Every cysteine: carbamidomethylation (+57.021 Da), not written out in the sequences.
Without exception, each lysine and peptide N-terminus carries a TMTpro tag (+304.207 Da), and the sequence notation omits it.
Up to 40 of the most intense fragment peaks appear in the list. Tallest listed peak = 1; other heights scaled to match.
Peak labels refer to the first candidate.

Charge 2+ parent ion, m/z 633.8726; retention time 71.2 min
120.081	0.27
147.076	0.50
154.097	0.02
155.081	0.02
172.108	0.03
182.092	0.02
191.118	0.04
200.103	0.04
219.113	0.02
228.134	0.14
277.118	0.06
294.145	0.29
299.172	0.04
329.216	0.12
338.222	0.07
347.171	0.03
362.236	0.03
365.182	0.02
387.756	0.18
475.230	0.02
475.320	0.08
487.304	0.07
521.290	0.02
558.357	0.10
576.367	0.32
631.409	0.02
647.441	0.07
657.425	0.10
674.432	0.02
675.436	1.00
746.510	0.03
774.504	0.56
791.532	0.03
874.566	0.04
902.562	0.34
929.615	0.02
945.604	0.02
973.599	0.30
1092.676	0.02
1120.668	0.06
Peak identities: 147.076 is y1+ | 294.145 is y2+ | 365.182 is y3+ | 362.236 is b1+ | 475.320 is b2+ | 576.367 is b3+ | 675.436 is b4+ | 774.504 is b5+ | 902.562 is b6+ | 973.599 is b7+ | 1120.668 is b8+ | 277.118 is y2-NH3+ | 347.171 is y3-H2O+ | 475.230 is y4-H2O+ | 558.357 is b3-H2O+ | 657.425 is b4-H2O+ | 647.441 is a4+ | 746.510 is a5+ | 874.566 is a6+ | 945.604 is a7+ | 1092.676 is a8+ | 172.108 is QA-CO internal | 191.118 is AF-CO internal | 200.103 is QA internal | 219.113 is AF internal | 228.134 is VQ internal | 299.172 is VQA internal | 120.081 is immonium F
Top candidate: GLTVVQAFQ
Probability: 0.99
PTMs: only the fixed ones; Molecular formula: C52[13C]7H96N12[15N]2O16; Cleavages seen: 8 of 8; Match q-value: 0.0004; Protein match: Farnesyl pyrophosphate synthase (Fdps, Q920E5); Measured neutral mass: 1265.731 Da; Peptide ends: one end was not made by the enzyme; Residues whose order the peaks leave open: none

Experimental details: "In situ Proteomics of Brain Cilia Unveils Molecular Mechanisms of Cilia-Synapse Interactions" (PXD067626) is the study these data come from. Material from Mus musculus was analysed. The protease here was trypsin. Which fragmentation method? HCD.